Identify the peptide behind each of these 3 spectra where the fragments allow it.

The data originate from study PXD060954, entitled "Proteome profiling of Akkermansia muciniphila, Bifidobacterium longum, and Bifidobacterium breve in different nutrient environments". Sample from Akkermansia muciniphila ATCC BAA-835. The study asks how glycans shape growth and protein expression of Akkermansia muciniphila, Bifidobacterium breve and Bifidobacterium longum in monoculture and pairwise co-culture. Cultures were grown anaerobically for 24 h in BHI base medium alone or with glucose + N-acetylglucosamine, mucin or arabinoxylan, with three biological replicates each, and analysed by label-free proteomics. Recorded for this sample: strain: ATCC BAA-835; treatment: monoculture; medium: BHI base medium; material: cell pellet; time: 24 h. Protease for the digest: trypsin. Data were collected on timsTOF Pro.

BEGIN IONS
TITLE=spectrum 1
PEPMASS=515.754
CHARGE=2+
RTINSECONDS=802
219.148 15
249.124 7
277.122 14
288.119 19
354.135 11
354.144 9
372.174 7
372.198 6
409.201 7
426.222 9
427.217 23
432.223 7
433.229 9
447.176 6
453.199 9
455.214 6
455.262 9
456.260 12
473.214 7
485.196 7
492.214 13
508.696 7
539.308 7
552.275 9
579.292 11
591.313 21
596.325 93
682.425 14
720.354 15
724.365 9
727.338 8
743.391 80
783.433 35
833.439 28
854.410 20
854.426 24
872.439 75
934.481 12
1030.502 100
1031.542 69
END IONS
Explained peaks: 426.222: y3 +NHR, 539.308: y4 +L, 596.325: y5 +G, 743.391: y6 +F, 372.198: y6 2+, 872.439: y7 +E, 288.119: b3 +SAE, 492.214: b5 +FG, 409.201: y3-NH3, 579.292: y5-NH3, 854.426: y7-H2O, 1030.502: prec, 432.223: internal FGLN
Match: SAEFGLNHR
Estimated probability: 0.99
Molecular formula: C44H67N15O14; Specificity: one end was not made by the enzyme

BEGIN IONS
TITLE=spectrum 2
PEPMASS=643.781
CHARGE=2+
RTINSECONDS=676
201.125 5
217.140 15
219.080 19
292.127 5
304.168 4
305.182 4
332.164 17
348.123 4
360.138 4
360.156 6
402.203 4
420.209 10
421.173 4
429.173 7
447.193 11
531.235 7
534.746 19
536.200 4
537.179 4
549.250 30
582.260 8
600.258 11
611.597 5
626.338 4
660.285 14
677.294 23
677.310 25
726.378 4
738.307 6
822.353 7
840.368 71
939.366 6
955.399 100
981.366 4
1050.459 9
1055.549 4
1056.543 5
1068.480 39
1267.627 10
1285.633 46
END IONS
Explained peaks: 305.182: y3 +SAK, 420.209: y4 +D, 549.250: y5 +E, 677.310: y6 +Q, 840.368: y7 +Y, 955.399: y8 +D, 1068.480: y9 +I, 534.746: y9 2+, 600.258: y10 2+ +M, 219.080: b2 +SM, 332.164: b3 +I, 447.193: b4 +D, 738.307: b6 +YQ, 201.125: y2-NH3, 402.203: y4-H2O, 531.235: y5-H2O, 660.285: y6-NH3, 822.353: y7-H2O, 304.168: a3, 292.127: internal YQ, 360.156: internal MID, 421.173: internal YQE, 536.200: internal DYQE
Match: SMIDYQEDSAK
Estimated probability: 0.99
Molecular formula: C53H83N13O22S; Specificity: one end was not made by the enzyme

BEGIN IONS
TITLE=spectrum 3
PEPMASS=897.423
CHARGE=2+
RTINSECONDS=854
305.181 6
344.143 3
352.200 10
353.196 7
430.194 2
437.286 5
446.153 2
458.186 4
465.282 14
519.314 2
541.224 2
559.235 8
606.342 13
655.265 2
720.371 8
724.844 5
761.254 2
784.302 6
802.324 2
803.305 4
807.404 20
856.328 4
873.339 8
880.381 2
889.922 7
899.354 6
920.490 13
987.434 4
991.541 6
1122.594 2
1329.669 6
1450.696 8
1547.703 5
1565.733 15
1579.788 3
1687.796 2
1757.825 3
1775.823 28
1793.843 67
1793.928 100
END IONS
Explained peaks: 305.181: y3 +SAK, 519.314: y5 +TL, 606.342: y6 +S, 920.490: y9 +LSN, 991.541: y10 +A, 1450.696: y15, 1565.733: y16 +D, 344.143: b3 +DLD, 458.186: b5 +GG, 559.235: b6 +T, 803.305: b8 +N[+0.9840]E, 987.434: b10 +AL, 1547.703: y16-H2O, 541.224: b6-H2O, 856.328: b9-H2O, 430.194: a5, 1793.843: prec
Match: DLDGGTN[+0.9840]EALSNSTLSAK
Estimated probability: 0.70